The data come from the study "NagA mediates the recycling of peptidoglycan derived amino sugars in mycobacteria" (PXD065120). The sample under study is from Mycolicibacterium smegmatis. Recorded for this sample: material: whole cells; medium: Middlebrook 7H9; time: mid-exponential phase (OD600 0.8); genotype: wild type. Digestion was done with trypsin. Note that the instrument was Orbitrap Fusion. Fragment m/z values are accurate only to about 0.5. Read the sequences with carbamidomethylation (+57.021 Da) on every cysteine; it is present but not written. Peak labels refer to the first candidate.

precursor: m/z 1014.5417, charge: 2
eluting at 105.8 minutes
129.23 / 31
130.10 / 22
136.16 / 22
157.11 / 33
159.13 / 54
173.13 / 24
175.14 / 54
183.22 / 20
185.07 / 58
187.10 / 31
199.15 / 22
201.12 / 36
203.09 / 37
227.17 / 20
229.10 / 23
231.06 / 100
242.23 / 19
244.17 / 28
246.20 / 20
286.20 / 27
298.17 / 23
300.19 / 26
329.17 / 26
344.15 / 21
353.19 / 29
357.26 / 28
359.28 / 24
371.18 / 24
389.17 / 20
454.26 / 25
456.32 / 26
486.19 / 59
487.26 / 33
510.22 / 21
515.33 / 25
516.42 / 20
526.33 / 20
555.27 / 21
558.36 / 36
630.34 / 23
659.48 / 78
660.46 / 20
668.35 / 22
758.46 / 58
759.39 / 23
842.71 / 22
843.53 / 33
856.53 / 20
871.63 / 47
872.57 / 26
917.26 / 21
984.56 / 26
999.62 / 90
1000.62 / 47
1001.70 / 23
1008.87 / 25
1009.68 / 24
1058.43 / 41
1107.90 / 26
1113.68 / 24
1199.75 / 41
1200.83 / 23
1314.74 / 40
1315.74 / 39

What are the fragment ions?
{"y1 +R": 175.14, "y2 +A": 246.20, "y3 +L": 359.28, "y5 +AQ": 558.36, "y6 +T": 659.48, "y7 +V": 758.46, "y8 +L": 871.63, "y9 +Q": 999.62, "y11 +SI": 1199.75, "y12 +D": 1314.74, "b2 +TE": 231.06, "b3 +L": 344.15, "y1-H2O": 157.11, "y2-NH3": 229.10, "b5-H2O": 510.22, "a2": 203.09, "imm W": 159.13, "y6 iso1": 660.46, "y7 iso1": 759.39, "y8 iso1": 872.57, "y9 iso1": 1000.62, "y11 iso1": 1200.83, "y12 iso1": 1315.74}

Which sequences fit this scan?
TELPSWDSIQLVTAQLAR
Posterior probability: 99%

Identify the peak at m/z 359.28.
The peak at m/z 359.28 is assigned to y3, which represents the last 3 residues (LAR), charge 1+.

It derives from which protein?
Ferredoxin-dependent glutamate synthase (MSMEG_5594, A0R3U1), residues 169 to 186.

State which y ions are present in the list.
y1, y2, y3, y5, y6, y7, y8, y9, y11 and y12.

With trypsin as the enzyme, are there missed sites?
None were missed.